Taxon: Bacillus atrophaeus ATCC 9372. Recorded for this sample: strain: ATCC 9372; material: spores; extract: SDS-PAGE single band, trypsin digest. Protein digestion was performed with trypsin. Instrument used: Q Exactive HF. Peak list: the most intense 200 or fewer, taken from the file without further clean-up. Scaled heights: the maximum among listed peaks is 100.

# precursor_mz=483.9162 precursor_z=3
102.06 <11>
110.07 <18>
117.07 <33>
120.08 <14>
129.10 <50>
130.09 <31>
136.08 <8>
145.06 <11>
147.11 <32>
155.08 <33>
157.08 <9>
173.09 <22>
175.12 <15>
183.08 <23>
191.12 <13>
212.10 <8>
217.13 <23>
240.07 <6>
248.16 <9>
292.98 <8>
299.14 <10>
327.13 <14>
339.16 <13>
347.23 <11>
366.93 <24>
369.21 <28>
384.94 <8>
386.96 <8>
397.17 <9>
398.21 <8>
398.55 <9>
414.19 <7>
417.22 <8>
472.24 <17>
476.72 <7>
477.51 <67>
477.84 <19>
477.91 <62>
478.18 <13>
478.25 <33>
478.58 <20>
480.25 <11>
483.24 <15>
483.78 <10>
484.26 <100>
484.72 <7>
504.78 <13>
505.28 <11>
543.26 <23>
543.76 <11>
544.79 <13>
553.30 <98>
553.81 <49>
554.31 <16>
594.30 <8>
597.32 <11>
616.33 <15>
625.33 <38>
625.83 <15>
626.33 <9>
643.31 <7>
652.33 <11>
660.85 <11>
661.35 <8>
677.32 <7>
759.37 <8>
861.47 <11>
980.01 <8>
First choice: EAGSPFKDRDVTK
Confidence in the match: 0.99
Modifications: none; Molecular formula: C62H100N18O22; Calculated monoisotopic mass: 1448.7260 Da; Precursor mass error: +0.6 ppm; Share of listed intensity explained: 56%; Bond coverage: 8 of 12; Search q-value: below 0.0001; Stretches of unproven order: G3-S4, K7-D10
Fragment annotation: 553.30 [y(9)^2] | 477.91 [p-H2O^3] | 129.10 [y(1)-H2O] | 553.81 [y(9)^2 iso1] | 625.33 [y(11)^2] | 478.25 [p-H2O^3 iso1] | 117.07 [internal GS-CO] | 147.11 [y(1)] | 130.09 [y(1)-NH3] | 183.08 [b(2)-H2O] | 543.26 [b(10)-H2O^2] | 173.09 [a(2)] | 478.58 [p-H2O^3 iso2] | 554.31 [y(9)^2 iso2] | 616.33 [y(11)-H2O^2] | 625.83 [y(11)^2 iso1] | 327.13 [b(4)-H2O] | 120.08 [immonium F] | 504.78 [y(8)^2] | 544.79 [y(9)-NH3^2] | 102.06 [a(1)] | 652.33 [b(12)^2] | 543.76 [b(10)-H2O^2 iso1] | 347.23 [y(3)] | 505.28 [y(8)^2 iso1] | 145.06 [internal GS] | 861.47 [y(7)] | 660.85 [y(12)^2] | 626.33 [y(11)^2 iso2] | 248.16 [y(2)] | 417.22 [y(11)^3] | 643.31 [b(12)-H2O^2]